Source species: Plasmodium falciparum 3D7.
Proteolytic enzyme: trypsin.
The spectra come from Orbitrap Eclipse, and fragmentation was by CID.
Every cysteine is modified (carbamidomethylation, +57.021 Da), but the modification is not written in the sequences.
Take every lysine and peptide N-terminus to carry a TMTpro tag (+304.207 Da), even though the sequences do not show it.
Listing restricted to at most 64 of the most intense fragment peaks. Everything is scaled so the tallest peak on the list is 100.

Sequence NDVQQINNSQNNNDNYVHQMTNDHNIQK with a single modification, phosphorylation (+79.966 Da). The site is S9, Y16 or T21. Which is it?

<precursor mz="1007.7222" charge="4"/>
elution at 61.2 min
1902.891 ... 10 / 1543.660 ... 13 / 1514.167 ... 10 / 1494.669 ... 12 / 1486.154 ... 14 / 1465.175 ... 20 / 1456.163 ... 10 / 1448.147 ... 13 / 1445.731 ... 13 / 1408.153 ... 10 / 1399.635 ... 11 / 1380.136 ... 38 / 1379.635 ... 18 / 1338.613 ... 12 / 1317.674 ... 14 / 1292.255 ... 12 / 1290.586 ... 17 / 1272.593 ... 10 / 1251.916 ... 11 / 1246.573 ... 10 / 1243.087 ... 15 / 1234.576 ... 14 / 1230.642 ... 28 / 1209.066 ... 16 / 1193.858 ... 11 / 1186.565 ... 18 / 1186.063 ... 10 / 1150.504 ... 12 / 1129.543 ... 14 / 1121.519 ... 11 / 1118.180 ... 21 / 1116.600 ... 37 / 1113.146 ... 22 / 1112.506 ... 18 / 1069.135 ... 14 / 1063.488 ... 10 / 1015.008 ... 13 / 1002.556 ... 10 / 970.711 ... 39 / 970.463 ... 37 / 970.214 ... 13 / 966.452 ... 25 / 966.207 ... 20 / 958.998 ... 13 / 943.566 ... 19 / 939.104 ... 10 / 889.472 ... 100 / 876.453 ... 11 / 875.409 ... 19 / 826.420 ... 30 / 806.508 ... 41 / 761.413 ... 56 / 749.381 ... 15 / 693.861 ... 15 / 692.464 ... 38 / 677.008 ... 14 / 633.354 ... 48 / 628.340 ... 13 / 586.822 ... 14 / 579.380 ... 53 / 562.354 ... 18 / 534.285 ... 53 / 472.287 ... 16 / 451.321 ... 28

Agreement with y11++ at 875.409 and b19++ at 1272.593 is found for T21 but not for Y16. Placement on T21 fits y11++ at 875.409, b9 at 1317.674 and b10 at 1445.731; placement on S9 does not. The modification is on T21: NDVQQINNSQNNNDNYVHQMT(ph)NDHNIQK.

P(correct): 99%
Peaks accounted for:
- y1, 451.321
- y5++, 472.287
- b2, 534.285
- y2-NH3, 562.354
- y2, 579.380
- y7++, 586.822
- y8-H3PO4++, 628.340
- b3, 633.354
- y3, 692.464
- y9-H3PO4++, 693.861
- b4, 761.413
- y4, 806.508
- y11-H3PO4++, 826.420
- y11++, 875.409
- b5, 889.472
- y5, 943.566
- b6, 1002.556
- y14++, 1063.488
- y15-NH3++, 1112.506
- b7, 1116.600
- b26+++, 1150.504
- y17-H3PO4++, 1186.063
- y17-H3PO4++ M+1, 1186.565
- b8, 1230.642
- y18-H3PO4++, 1243.087
- b19++, 1272.593
- b9, 1317.674
- b21-H3PO4++, 1379.635
- b21-H3PO4++ M+1, 1380.136
- b10, 1445.731
- b14, 1902.891